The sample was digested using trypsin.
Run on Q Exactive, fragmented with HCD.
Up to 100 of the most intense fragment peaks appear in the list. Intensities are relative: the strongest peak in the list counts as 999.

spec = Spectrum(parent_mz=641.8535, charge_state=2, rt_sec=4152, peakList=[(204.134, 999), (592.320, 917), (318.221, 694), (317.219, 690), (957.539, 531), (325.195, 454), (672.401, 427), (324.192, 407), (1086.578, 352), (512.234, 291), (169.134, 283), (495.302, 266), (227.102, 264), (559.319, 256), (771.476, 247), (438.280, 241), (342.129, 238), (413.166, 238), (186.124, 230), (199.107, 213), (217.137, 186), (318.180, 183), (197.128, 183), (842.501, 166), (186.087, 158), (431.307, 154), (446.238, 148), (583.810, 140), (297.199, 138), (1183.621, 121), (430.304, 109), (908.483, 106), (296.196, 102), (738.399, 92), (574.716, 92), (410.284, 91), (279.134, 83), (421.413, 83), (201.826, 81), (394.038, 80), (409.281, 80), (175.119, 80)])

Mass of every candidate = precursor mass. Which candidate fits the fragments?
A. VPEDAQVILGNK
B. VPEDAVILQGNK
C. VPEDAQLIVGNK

Option B: VPEDAVILQGNK.

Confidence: firm, 98%
Peak labels:
169.13: a2
197.13: b2
318.18: y3
342.13: internal PED
413.17: internal PEDA
446.24: y4
512.23: b5
559.32: y5
583.81: y11-NH3++
592.32: y11++
672.40: y6
771.48: y7
842.50: y8
957.54: y9
1086.58: y10
1183.62: y11